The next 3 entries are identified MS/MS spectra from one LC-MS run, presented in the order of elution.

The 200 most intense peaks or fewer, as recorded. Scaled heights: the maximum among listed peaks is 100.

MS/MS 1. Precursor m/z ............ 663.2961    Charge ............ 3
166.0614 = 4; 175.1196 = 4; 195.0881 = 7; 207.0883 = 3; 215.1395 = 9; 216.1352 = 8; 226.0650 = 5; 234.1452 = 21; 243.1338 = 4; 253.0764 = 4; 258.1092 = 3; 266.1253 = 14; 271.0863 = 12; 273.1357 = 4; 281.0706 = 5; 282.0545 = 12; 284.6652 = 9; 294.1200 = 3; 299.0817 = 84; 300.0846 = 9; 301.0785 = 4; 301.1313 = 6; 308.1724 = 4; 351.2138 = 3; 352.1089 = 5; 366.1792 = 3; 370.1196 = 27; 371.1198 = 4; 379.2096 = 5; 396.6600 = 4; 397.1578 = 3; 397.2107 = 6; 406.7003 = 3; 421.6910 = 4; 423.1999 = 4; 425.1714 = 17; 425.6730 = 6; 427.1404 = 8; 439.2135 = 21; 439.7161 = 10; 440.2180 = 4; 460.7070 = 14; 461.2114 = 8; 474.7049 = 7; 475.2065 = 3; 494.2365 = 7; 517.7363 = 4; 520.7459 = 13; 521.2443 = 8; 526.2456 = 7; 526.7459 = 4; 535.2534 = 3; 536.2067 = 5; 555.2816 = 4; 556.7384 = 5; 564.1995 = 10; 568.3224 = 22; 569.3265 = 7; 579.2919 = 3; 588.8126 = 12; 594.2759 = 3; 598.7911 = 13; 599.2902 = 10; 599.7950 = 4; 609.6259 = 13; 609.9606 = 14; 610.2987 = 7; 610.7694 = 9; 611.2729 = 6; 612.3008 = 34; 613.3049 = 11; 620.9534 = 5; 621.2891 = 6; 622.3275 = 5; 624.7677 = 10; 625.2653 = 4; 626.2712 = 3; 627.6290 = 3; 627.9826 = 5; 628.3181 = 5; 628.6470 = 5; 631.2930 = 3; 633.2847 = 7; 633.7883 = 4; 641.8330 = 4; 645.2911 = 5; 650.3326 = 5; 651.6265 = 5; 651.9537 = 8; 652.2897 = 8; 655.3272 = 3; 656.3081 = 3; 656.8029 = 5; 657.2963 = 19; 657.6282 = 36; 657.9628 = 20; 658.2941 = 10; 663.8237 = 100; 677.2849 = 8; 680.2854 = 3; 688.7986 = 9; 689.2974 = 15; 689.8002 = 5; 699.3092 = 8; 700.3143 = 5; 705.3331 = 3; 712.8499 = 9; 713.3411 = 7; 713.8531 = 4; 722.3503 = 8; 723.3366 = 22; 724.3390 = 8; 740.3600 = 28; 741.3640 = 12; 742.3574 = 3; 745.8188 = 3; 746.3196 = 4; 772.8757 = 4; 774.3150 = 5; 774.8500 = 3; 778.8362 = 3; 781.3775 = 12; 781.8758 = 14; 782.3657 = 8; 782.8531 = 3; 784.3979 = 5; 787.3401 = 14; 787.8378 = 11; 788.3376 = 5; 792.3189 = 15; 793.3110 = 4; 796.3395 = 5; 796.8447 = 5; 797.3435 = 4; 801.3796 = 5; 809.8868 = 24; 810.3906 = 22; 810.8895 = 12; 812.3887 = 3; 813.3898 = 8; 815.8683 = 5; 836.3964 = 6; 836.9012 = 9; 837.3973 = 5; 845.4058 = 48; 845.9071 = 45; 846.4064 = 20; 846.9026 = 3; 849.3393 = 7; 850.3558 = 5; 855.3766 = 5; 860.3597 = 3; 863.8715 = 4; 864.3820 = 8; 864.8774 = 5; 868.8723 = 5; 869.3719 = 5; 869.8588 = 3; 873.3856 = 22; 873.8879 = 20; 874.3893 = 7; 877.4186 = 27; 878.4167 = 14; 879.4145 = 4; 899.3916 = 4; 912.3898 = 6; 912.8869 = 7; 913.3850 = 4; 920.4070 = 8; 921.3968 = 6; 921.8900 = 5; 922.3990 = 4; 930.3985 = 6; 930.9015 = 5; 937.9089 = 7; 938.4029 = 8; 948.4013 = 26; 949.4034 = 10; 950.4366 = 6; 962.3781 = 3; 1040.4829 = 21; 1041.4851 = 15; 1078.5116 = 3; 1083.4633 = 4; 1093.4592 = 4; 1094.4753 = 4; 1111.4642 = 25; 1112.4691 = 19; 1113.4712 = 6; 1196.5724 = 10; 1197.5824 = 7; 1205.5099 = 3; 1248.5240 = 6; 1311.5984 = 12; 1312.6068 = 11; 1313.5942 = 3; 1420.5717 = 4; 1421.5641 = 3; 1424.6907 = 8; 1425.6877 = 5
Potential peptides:
* C[+58.0055]HAGHLN[+0.9840]GVYHQGGTYSK | highly likely, 90%
Protein: Fibrinogen gamma chain (Fgg, Q8VCM7)
Peak labels: 234.1452 -> y2, 397.2107 -> y3, 555.2816 -> y5, 612.3008 -> y6, 740.3600 -> y7, 877.4186 -> y8, 439.2135 -> y8(2+), 1040.4829 -> y9, 520.7459 -> y9(2+), 1196.5724 -> y11, 598.7911 -> y11(2+), 1311.5984 -> y12, 656.3081 -> y12(2+), 1424.6907 -> y13, 712.8499 -> y13(2+), 781.3775 -> y14(2+), 809.8868 -> y15(2+), 845.4058 -> y16(2+), 609.6259 -> y17(3+), 299.0817 -> b2, 370.1196 -> b3, 427.1404 -> b4, 564.1995 -> b5, 677.2849 -> b6, 792.3189 -> b7, 396.6600 -> b7(2+), 849.3393 -> b8, 425.1714 -> b8(2+), 948.4013 -> b9, 474.7049 -> b9(2+), 1111.4642 -> b10, 1248.5240 -> b11, 624.7677 -> b11(2+), 688.7986 -> b12(2+), 745.8188 -> b14(2+), 796.3395 -> b15(2+), 921.3968 -> b17(2+), 216.1352 -> y2-18, 722.3503 -> y7-18, 723.3366 -> y7-17, 801.3796 -> y15-17(2+), 836.3964 -> y16-18(2+), 836.9012 -> y16-17(2+), 281.0706 -> b2-18, 352.1089 -> b3-18, 930.3985 -> b9-18, 1093.4592 -> b10-18, 680.2854 -> b12-17(2+), 787.3401 -> b15-18(2+), 868.8723 -> b16-18(2+), 912.3898 -> b17-18(2+), 271.0863 -> a2, 536.2067 -> a5, 920.4070 -> a9, 1083.4633 -> a10, 657.2963 -> p-18(3+), 657.6282 -> p-17(3+), 195.0881 -> int(GH), 266.1253 -> int(HQ), 273.1357 -> int(YH-28), 301.1313 -> int(YH), 308.1724 -> int(GHL), 366.1792 -> int(HLN[+0.9840]), 379.2096 -> int(AGHL), 423.1999 -> int(GHLN[+0.9840]), 300.0846 -> b2 isotope, 371.1198 -> b3 isotope, 397.1578 -> b7(2+) isotope, 425.6730 -> b8(2+) isotope, 439.7161 -> y8(2+) isotope, 440.2180 -> y8(2+) 2nd isotope, 475.2065 -> b9(2+) isotope, 521.2443 -> y9(2+) isotope, 599.2902 -> y11(2+) isotope, 599.7950 -> y11(2+) 2nd isotope, 609.9606 -> y17(3+) isotope, 610.2987 -> y17(3+) 2nd isotope, 613.3049 -> y6 isotope, 625.2653 -> b11(2+) isotope, 657.9628 -> p-17(3+) isotope, 658.2941 -> p-17(3+) 2nd isotope, 689.2974 -> b12(2+) isotope, 689.8002 -> b12(2+) 2nd isotope, 713.3411 -> y13(2+) isotope, 713.8531 -> y13(2+) 2nd isotope, 724.3390 -> y7-17 isotope, 741.3640 -> y7 isotope, 742.3574 -> y7 2nd isotope, 746.3196 -> b14(2+) isotope, 781.8758 -> y14(2+) isotope, 782.3657 -> y14(2+) 2nd isotope, 787.8378 -> b15-18(2+) isotope, 788.3376 -> b15-18(2+) 2nd isotope, 793.3110 -> b7 isotope, 796.8447 -> b15(2+) isotope, 797.3435 -> b15(2+) 2nd isotope, 810.3906 -> y15(2+) isotope, 810.8895 -> y15(2+) 2nd isotope, 837.3973 -> y16-17(2+) isotope, 845.9071 -> y16(2+) isotope, 846.4064 -> y16(2+) 2nd isotope, 846.9026 -> y16(2+) 3rd isotope, 850.3558 -> b8 isotope, 869.3719 -> b16-18(2+) isotope, 869.8588 -> b16-18(2+) 2nd isotope, 878.4167 -> y8 isotope, 879.4145 -> y8 2nd isotope, 912.8869 -> b17-18(2+) isotope, 913.3850 -> b17-18(2+) 2nd isotope, 921.8900 -> b17(2+) isotope, 922.3990 -> b17(2+) 2nd isotope, 949.4034 -> b9 isotope, 1041.4851 -> y9 isotope, 1094.4753 -> b10-18 isotope, 1112.4691 -> b10 isotope, 1113.4712 -> b10 2nd isotope, 1197.5824 -> y11 isotope, 1312.6068 -> y12 isotope, 1313.5942 -> y12 2nd isotope, 1425.6877 -> y13 isotope

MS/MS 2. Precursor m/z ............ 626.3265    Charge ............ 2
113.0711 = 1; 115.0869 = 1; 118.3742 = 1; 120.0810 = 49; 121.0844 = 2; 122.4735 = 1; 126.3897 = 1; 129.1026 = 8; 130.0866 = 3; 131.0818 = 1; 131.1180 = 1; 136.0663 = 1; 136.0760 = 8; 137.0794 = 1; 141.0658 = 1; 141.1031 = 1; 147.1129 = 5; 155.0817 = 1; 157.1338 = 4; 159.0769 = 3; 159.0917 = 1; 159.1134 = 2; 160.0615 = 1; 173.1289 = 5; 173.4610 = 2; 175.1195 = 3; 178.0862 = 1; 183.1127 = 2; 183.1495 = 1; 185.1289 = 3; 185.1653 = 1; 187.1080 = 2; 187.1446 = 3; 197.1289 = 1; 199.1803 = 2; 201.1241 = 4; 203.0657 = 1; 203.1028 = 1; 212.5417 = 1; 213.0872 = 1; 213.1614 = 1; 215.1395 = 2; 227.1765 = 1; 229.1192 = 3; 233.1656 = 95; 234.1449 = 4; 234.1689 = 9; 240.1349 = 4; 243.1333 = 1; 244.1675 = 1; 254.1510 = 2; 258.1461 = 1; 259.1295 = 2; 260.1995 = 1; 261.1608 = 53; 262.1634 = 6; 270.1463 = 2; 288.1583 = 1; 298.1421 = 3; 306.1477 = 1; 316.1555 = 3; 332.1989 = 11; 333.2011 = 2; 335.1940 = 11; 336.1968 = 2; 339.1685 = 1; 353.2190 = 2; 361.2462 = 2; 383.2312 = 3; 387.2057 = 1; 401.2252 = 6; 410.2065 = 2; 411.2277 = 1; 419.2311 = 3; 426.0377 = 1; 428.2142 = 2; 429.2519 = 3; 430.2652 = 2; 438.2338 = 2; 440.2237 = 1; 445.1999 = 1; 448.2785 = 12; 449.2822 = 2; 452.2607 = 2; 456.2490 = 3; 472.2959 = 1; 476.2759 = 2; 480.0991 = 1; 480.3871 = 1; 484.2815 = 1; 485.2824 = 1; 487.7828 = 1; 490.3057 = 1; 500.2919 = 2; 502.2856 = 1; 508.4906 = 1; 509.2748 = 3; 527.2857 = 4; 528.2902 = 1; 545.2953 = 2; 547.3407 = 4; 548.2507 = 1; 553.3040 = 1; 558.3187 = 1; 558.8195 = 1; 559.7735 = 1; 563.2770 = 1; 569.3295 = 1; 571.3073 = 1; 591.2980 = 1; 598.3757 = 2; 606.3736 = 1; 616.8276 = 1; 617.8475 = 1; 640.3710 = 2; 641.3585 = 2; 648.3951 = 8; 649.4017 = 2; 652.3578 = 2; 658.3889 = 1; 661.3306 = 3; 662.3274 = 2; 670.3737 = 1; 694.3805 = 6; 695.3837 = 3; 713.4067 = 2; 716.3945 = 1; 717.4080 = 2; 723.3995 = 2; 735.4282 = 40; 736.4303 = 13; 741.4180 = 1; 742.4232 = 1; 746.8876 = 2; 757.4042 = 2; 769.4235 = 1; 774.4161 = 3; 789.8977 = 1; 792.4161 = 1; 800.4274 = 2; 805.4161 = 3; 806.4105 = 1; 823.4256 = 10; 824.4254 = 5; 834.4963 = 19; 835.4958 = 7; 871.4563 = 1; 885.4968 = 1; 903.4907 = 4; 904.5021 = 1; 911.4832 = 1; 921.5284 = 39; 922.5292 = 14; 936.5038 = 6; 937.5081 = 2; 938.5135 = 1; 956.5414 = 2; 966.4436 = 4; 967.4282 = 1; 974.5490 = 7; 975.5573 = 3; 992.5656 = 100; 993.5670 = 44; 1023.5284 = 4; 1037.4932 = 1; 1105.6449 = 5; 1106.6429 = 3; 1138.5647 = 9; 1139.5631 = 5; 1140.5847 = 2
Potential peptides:
* LN(+0.98)SIEFADTIK | almost certain, 98%
Backbone bonds with an ion: 9 of 10 | Protein: Transferrin receptor protein 1 (Tfrc, Q62351) | Residues the ladder does not order: F6-A7
Peak labels: 147.1129 -> y1, 260.1995 -> y2, 361.2462 -> y3, 476.2759 -> y4, 694.3805 -> y6, 823.4256 -> y7, 936.5038 -> y8, 1023.5284 -> y9, 1138.5647 -> y10, 229.1192 -> b2, 316.1555 -> b3, 129.1026 -> y1-18, 130.0866 -> y1-17, 805.4161 -> y7-18, 298.1421 -> b3-18, 411.2277 -> b4-18, 201.1241 -> a2, 288.1583 -> a3, 120.0810 -> imm(F), 121.0844 -> imm(F) isotope, 695.3837 -> y6 isotope, 806.4105 -> y7-18 isotope, 824.4254 -> y7 isotope, 937.5081 -> y8 isotope, 938.5135 -> y8 2nd isotope, 1139.5631 -> y10 isotope, 1140.5847 -> y10 2nd isotope

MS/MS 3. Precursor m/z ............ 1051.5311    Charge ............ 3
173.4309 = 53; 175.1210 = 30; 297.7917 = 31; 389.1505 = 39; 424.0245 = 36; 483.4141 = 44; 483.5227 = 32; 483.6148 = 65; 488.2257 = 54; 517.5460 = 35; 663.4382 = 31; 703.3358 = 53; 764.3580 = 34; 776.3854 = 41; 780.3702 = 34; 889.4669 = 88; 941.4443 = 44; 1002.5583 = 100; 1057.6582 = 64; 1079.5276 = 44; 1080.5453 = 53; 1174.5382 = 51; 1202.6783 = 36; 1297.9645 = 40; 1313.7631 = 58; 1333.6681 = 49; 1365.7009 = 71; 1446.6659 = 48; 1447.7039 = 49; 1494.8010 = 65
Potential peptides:
* VGEMAPPNAYTVTDLVEYSIIIEQLSN(+0.98)GK | highly likely, 85%
* VGEMAPPNAYTVTDLVEYSIIIEQ(+0.98)LSNGK | less likely, 5%
The fragments leave the site open.
Backbone bonds with an ion: 8 of 28 | Protein: Dolichyl-diphosphooligosaccharide--protein glycosyltransferase 48 kDa subunit (Ddost, O54734) | Residues the ladder does not order: V1-A5, P6-D14, L15-V16, S19-I20, E23-K29
Peak labels under the best match: 776.3854 -> y7, 889.4669 -> y8, 1002.5583 -> y9, 1202.6783 -> y11, 1365.7009 -> y12, 1494.8010 -> y13, 488.2257 -> b5, 1446.6659 -> b14, 389.1505 -> int(GEMA)

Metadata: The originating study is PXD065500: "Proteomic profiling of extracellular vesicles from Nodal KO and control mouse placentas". The biological material was derived from Mus musculus. Experimental condition: material: placental extracellular vesicles; time: embryonic day 10.5; extract: size exclusion chromatography EVs, gel band. Enzymatic digestion was performed using trypsin. Spectra were acquired on Orbitrap Fusion.